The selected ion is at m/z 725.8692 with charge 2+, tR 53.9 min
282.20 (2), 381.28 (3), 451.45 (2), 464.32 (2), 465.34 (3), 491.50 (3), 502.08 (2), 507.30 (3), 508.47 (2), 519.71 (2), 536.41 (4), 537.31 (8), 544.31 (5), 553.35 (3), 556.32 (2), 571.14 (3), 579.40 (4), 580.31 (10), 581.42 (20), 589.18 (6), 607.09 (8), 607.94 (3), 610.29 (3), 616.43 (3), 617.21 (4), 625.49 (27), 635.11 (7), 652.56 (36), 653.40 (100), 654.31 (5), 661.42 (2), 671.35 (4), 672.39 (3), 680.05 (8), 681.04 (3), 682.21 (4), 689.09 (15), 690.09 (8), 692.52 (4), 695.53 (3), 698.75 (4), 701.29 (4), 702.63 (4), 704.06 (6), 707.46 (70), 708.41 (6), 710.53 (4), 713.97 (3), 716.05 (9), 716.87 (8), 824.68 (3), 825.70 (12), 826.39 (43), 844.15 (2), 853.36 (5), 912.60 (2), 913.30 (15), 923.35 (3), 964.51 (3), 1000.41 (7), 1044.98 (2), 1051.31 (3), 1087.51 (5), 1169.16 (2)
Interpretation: LPASGATDISFPM[+15.9949]K
Conf.: 80%
Alternative assignments: -
Neutral mass: 1449.724 Da
Ion assignments: b9 (826.39), y5 (625.49), b10 (913.30), b7-H2O (580.31), y7 (853.36), b3 (282.20)

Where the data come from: Species: Mus musculus. Recorded for this sample: strain: TtT/GF; material: cultured cells; silac mix: vehicle (light) and SB431542 TGFβ receptor I inhibitor (heavy); fraction: fraction 21. The digest was prepared with trypsin. Analysis was carried out on LTQ Orbitrap. Low-resolution MS/MS; allow 0.5 m/z on fragment masses.